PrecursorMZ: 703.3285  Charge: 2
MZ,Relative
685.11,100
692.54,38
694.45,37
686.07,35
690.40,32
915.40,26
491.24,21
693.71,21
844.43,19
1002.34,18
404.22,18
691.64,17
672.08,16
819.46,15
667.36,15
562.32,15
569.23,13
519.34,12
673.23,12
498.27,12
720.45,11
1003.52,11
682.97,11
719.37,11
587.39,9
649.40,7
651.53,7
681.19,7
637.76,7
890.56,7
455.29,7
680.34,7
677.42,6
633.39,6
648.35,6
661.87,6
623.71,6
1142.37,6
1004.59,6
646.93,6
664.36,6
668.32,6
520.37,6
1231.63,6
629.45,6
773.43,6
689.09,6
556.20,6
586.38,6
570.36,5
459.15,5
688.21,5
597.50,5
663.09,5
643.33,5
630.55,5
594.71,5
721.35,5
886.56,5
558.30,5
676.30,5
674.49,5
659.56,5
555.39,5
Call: [Acetyl]-AVDSTAEGAASSAAR
ID confidence: firm
Calculated monoisotopic mass: 1404.6481 Da
Error: -4.0 ppm
Matched intensity: 37%
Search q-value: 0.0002
From protein: Ba3-type terminal oxidase subunit CbaD (cbaD, D4GV37)
Organism: Haloferax volcanii
Identified fragments:
404.22: y(4)
491.24: y(5)
562.32: y(6)
633.39: y(7)
690.40: y(8)
819.46: y(9)
890.56: y(10)
646.93: y(14)++
587.39: b(6)
773.43: b(8)
844.43: b(9)
915.40: b(10)
1002.34: b(11)
1231.63: b(14)
498.27: b(5)-H2O
569.23: b(6)-H2O
694.45: precursor-H2O++
570.36: b(6)-H2O isotope
1003.52: b(11) isotope

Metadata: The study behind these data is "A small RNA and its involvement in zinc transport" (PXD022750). Species of origin: Haloferax volcanii. Sample details: strain: H66; genotype: wild type; material: cells; extract: cytosolic fraction; medium: Hv-Ca medium with uracil; time: exponential phase (OD650 0.6-0.74). The peptides come from proteins digested with trypsin. Tandem mass spectra were obtained on LTQ Orbitrap Velos by means of CID fragmentation. Fragment tolerance: 0.5 m/z.